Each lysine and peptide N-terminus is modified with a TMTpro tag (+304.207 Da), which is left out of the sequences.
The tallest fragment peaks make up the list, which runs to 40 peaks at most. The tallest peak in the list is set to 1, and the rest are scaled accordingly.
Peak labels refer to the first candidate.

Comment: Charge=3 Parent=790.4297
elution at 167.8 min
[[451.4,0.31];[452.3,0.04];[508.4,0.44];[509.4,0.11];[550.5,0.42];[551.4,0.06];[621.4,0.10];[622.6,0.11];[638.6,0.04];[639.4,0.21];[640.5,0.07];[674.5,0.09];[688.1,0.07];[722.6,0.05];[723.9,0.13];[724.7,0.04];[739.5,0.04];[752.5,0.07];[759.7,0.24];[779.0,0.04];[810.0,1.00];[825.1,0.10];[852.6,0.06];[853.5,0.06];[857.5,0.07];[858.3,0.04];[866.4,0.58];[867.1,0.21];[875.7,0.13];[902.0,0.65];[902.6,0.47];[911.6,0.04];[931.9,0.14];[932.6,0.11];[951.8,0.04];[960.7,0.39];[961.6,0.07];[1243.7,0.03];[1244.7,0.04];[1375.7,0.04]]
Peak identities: 451.4 y(1), 508.4 y(2), 639.4 y(3), 752.5 y(4), 759.7 y(10) 2+, 739.5 b(4), 852.6 b(5), 1243.7 b(8), 622.6 b(8) 2+, 688.1 b(9) 2+, 866.4 b(12) 2+, 931.9 b(13) 2+, 621.4 y(3)-H2O, 452.3 y(1) isotope, 509.4 y(2) isotope, 640.5 y(3) isotope
Candidate: SSFIIYDIMNELMGK (99%)
Mass error: +0.2 ppm
Share of listed intensity explained: 38%
Bonds covered: 8 of 14
Protein: Small ribosomal subunit protein mS39 (PTCD3, Q96EY7)
Location: 389-403
Species: Homo sapiens
Order taken from the database: S1-I4, Y6-I8, N10-E11

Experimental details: Sample species: Homo sapiens. The sample: strain: HEK293T; material: cultured cells; extract: AHA-labelled newly synthesized proteins, streptavidin enrichment. The protease used was trypsin. Instrument = Orbitrap Fusion Lumos; fragmentation = CID. Low-resolution MS/MS; allow 0.5 m/z on fragment masses.